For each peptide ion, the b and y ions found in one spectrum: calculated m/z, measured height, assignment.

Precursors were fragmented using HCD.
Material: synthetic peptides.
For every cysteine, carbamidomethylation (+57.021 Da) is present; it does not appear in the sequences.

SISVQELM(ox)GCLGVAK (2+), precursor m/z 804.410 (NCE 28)
147.113 : 27 y1
201.123 : 60 b2
218.150 : 61 y2
288.155 : 52 b3
317.218 : 10 y3
374.240 : 48 y4
387.224 : 7 b4
482.751 : 8 y9^2
487.324 : 21 y5
515.282 : 11 b5
611.302 : 32 y11^2
644.325 : 10 b6
647.354 : 15 y6
660.836 : 12 y12^2
704.376 : 100 y7
851.411 : 72 y8
964.495 : 84 y9
1093.538 : 84 y10
1221.597 : 82 y11
1320.665 : 13 y12
1390.671 : 6 b13
1407.697 : 33 y13

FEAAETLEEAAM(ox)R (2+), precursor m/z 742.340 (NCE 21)
175.119 : 12 y1
277.118 : 77 b2
322.154 : 16 y2
348.155 : 63 b3
393.191 : 36 y3
419.193 : 39 b4
464.229 : 34 y4
533.248 : 2 y9^2
548.235 : 40 b5
568.766 : 3 y10^2
593.271 : 47 y5
604.285 : 38 y11^2
649.283 : 23 b6
668.806 : 6 y12^2
722.314 : 100 y6
762.367 : 27 b7
835.398 : 59 y7
891.409 : 16 b8
936.445 : 95 y8
1020.452 : 11 b9
1065.488 : 60 y9
1091.489 : 9 b10
1136.525 : 40 y10
1162.526 : 5 b11
1207.562 : 56 y11
1309.562 : 4 b12
1336.605 : 1 y12

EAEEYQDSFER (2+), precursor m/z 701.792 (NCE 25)
175.119 : 14 y1
201.087 : 24 b2
304.162 : 17 y2
330.130 : 21 b3
391.177 : 5 y6^2
451.230 : 19 y3
459.172 : 16 b4
472.709 : 13 y7^2
537.230 : 3 y8^2
538.262 : 39 y4
601.752 : 9 y9^2
622.235 : 8 b5
637.270 : 4 y10^2
653.289 : 89 y5
750.294 : 4 b6
781.348 : 100 y6
865.321 : 3 b7
944.411 : 98 y7
1073.453 : 46 y8
1202.496 : 26 y9
1273.533 : 2 y10

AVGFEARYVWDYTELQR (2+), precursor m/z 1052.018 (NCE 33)
171.113 : 2 b2
175.119 : 37 y1
228.134 : 9 b3
303.178 : 4 y2
416.262 : 33 y3
545.304 : 4 y4
646.352 : 4 y5
647.814 : 4 b11^2
731.383 : 4 b7
800.399 : 51 y12^2
809.415 : 100 y6
924.442 : 14 y7
966.966 : 3 y15^2
993.515 : 10 b9
1110.521 : 25 y8
1179.595 : 9 b10
1209.590 : 13 y9
1294.621 : 79 b11
1372.653 : 17 y10
1687.775 : 8 b14

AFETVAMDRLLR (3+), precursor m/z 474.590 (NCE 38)
175.119 : 58 y1
219.113 : 27 b2
279.198 : 57 y4^2
288.203 : 6 y2
336.711 : 2 y5^2
401.287 : 12 y3
402.231 : 9 y6^2
437.750 : 32 y7^2
487.284 : 33 y8^2
537.808 : 87 y9^2
557.388 : 8 y4
602.329 : 100 y10^2
675.864 : 13 y11^2
874.493 : 5 y7
973.561 : 1 y8

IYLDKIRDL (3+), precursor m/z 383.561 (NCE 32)
132.102 : 2 y1
247.129 : 1 y2
277.155 : 9 b2
322.708 : 10 y5^2
380.222 : 21 y6^2
403.230 : 25 y3
436.764 : 14 y7^2
516.314 : 40 y4
518.295 : 12 y8^2
644.409 : 53 y5
759.436 : 100 y6
872.520 : 21 y7

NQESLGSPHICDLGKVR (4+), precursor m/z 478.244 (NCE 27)
175.119 : 4 y1
230.156 : 2 y4^2
243.109 : 23 b2
274.187 : 3 y2
286.698 : 26 y5^2
366.534 : 2 y9^3
372.151 : 8 b3
398.885 : 24 y10^3
402.282 : 3 y3
424.226 : 3 y7^2
427.896 : 10 y11^3
446.903 : 60 y12^3
459.183 : 2 b4
459.304 : 15 y4
480.768 : 7 y8^2
484.598 : 29 y13^3
513.608 : 37 y14^3
549.298 : 13 y9^2
556.623 : 4 y15^3
572.388 : 3 y5
597.824 : 57 y10^2
641.340 : 13 y11^2
669.851 : 100 y12^2
687.415 : 3 y6
726.393 : 15 y13^2
769.909 : 8 y14^2
847.445 : 5 y7
868.425 : 9 b16^2
960.530 : 2 y8

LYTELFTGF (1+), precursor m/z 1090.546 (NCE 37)
166.086 : 24 y1
223.108 : 24 y2
277.155 : 100 b2
324.155 : 11 y3
378.202 : 55 b3
471.224 : 11 y4
507.245 : 35 b4
620.329 : 5 b5

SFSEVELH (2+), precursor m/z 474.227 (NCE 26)
156.077 : 22 y1
235.108 : 39 b2
269.161 : 12 y2
322.140 : 5 b3
357.177 : 4 y6^2
398.203 : 9 y3
430.711 : 5 y7^2
451.182 : 1 b4
497.272 : 19 y4
626.314 : 13 y5
713.346 : 100 y6

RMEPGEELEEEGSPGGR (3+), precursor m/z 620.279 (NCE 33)
175.119 : 4 y1
193.611 : 15 y4^2
232.140 : 2 y2
288.149 : 4 b2
289.162 : 8 y3
350.658 : 3 b6^2
386.215 : 54 y4
415.179 : 5 b7^2
417.191 : 34 b3
471.721 : 3 b8^2
473.247 : 16 y5
530.268 : 78 y6
536.242 : 4 b9^2
571.266 : 10 b5
600.764 : 3 b10^2
659.311 : 46 y7
700.308 : 33 b6
788.353 : 45 y8
829.351 : 100 b7
917.396 : 28 y9
942.435 : 34 b8
1030.480 : 4 y10
1071.478 : 26 b9
1200.520 : 10 b10

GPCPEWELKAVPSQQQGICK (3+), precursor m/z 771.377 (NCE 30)
147.113 : 5 y1
155.081 : 17 b2
307.143 : 14 y2
315.112 : 42 b3
477.249 : 6 y4
523.258 : 22 y9^2
541.208 : 2 b5
584.776 : 8 b10^2
605.308 : 5 y5
672.359 : 5 y12^2
727.287 : 3 b6
728.901 : 2 y13^2
733.366 : 5 y6
793.422 : 2 y14^2
861.425 : 3 y7
886.462 : 7 y15^2
948.457 : 12 y8
950.983 : 2 y16^2
969.413 : 8 b8
999.509 : 56 y17^2
1045.510 : 100 y9
1079.525 : 13 y18^2
1144.578 : 11 y10
1168.546 : 7 b10
1215.615 : 15 y11
1267.614 : 6 b11
1343.710 : 2 y12
1456.794 : 3 y13

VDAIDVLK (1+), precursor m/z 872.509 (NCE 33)
147.113 : 18 y1
215.103 : 31 b2
260.197 : 27 y2
286.140 : 61 b3
359.265 : 27 y3
399.224 : 24 b4
474.292 : 36 y4
514.251 : 100 b5
587.376 : 8 y5
613.319 : 33 b6
658.413 : 26 y6
726.403 : 4 b7
773.440 : 6 y7